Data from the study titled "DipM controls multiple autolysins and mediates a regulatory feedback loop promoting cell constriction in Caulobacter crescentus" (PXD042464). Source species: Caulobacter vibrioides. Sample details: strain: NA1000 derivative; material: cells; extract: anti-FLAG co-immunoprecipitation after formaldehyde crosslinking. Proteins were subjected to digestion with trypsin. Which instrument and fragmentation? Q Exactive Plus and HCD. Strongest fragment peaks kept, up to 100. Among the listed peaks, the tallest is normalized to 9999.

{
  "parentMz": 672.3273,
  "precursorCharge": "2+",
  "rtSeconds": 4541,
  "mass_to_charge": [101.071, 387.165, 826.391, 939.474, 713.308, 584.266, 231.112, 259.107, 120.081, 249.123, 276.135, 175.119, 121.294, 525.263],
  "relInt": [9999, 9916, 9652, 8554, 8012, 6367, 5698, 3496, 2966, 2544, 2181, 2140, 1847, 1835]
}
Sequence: EFQLLEFMMR [0.99]
Formula: C61H94N14O16S2
Monoisotopic mass: 1342.6414 Da
Intensity explained: 90%
Backbone bonds with an ion: 5 of 9
From protein: Two-component response regulator (CCNA_02845, A0A0H3CD88)
Stretches of unproven order: E1-Q3, F7-M9
Explained peaks: imm Q 101.07; imm F 120.08; y1+ 175.12; a2+ 249.12; b2-H2O+ 259.11; int. FQ 276.14; b3-H2O+ 387.17; y8-H2O++ 525.26; y4+ 584.27; y5+ 713.31; y6+ 826.39; y7+ 939.47